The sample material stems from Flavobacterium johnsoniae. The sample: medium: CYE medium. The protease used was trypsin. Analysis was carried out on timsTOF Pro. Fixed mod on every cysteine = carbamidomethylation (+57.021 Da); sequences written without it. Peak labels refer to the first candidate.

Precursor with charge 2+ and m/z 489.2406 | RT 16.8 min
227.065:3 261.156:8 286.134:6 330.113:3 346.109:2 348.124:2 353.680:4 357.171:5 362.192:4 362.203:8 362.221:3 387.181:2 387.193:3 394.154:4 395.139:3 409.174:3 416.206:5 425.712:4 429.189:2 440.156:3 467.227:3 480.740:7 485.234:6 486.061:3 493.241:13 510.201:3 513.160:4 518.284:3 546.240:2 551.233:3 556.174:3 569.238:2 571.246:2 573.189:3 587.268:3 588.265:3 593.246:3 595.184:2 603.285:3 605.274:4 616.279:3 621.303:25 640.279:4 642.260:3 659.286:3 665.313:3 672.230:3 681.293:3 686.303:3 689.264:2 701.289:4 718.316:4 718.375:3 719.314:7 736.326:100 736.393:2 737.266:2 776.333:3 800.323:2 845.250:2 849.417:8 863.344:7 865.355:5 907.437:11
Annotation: {"y2": 261.156, "y3": 362.203, "y4": 493.241, "y5": 621.303, "y6": 736.326, "y7": 849.417, "b4": 357.171, "b5": 485.234, "b6": 616.279, "y5-H2O": 603.285, "y6-H2O": 718.316, "y6-NH3": 719.314, "y7-H2O++": 416.206, "b5-H2O": 467.227}
First choice: AGLDQMTNK (near certain)
Monoisotopic mass: 976.4648 Da
Intensity explained: 54%
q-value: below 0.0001
Measured neutral mass: 976.467 Da
Residues whose order the peaks leave open: A1-G2, N8-K9